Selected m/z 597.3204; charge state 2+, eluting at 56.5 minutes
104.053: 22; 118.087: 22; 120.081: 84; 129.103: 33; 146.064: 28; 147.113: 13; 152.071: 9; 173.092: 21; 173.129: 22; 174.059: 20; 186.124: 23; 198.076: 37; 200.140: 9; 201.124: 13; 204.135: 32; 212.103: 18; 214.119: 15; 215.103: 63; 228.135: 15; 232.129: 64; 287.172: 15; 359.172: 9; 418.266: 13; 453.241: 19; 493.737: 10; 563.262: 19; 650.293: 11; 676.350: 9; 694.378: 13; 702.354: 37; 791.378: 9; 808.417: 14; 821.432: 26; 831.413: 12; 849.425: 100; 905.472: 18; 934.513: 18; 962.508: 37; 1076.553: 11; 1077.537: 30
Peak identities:
118.09 → y1 +V
232.13 → y2 +N
200.14 → b2 +KA
287.17 → b3 +S
702.35 → b8
849.43 → b9 +F
962.51 → b10 +I
1076.55 → b11 +N
214.12 → y2-H2O
215.10 → y2-NH3
831.41 → b9-H2O
821.43 → a9
934.51 → a10
228.14 → int(IN)
359.17 → int(PFGG)
563.26 → int(PFGGGF)
120.08 → F immonium
Possible peptides: {"KASPFGGGFINV": "99%"}
Mods: none
Chemical formula: C56H84N14O15
Precursor mass error: +1.8 ppm
Matched intensity: 56%
Bonds covered: 6 of 11
Protein: RNA-binding protein 25-like isoform X1 (LOC116309075, A0A6P8J6Q8)
Protein positions: 310-321
Specificity: one end was not made by the enzyme

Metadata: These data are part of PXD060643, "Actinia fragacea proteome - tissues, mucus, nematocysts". The specimen is from Actinia fragacea. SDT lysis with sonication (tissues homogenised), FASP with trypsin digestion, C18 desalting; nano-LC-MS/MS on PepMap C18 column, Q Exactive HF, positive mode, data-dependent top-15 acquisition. Protein digestion was performed with trypsin. The instrument was Q Exactive HF, and the fragmentation method was HCD.